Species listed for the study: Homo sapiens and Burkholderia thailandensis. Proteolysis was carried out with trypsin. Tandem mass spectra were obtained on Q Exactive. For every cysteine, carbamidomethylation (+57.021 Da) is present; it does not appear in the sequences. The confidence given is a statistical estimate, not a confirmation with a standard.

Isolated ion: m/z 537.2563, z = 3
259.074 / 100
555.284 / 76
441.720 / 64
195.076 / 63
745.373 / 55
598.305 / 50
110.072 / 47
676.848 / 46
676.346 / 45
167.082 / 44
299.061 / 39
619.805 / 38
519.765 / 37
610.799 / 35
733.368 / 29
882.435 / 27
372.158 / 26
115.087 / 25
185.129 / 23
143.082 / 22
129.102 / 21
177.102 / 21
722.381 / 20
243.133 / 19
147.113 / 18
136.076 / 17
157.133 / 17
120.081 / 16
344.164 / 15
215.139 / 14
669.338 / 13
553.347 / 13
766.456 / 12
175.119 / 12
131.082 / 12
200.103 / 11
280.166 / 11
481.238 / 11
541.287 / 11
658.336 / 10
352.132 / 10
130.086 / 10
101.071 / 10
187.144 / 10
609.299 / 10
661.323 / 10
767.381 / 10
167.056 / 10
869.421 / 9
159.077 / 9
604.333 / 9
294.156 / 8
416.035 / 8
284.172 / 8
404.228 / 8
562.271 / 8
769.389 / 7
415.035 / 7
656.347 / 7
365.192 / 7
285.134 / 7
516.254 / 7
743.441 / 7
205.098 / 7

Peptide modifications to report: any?
Yes, it is modified: cyclisation to pyroglutamate on the N-terminus and oxidation on M2.

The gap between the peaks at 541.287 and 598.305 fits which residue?
The match is glycine (G): gap 57.018, residue mass 57.021.

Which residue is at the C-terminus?
R, arginine.

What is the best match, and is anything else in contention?
(-17.03)-QM(+15.99)LEAGVHFGHQTR, confident, 99%

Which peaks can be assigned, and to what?
259.07 = b2, 555.28 = y10(2+), 441.72 = y7(2+), 195.08 = b2-64, 745.37 = y6, 598.31 = y5, 110.07 = imm. H, 676.85 = y12(2+) iso1, 676.35 = y12(2+), 619.81 = y11(2+), 519.77 = y9(2+), 610.80 = y11-18(2+), 882.44 = y7, 372.16 = b3, 177.10 = int. FG-28, 243.13 = int. LE, 120.08 = imm. F, 344.16 = a3, 215.14 = int. LE-28, 175.12 = y1, 541.29 = y4, 101.07 = imm. Q, 294.16 = int. GVH, 404.23 = y3, 365.19 = int. AGVH, 285.13 = int. HF, 205.10 = int. FG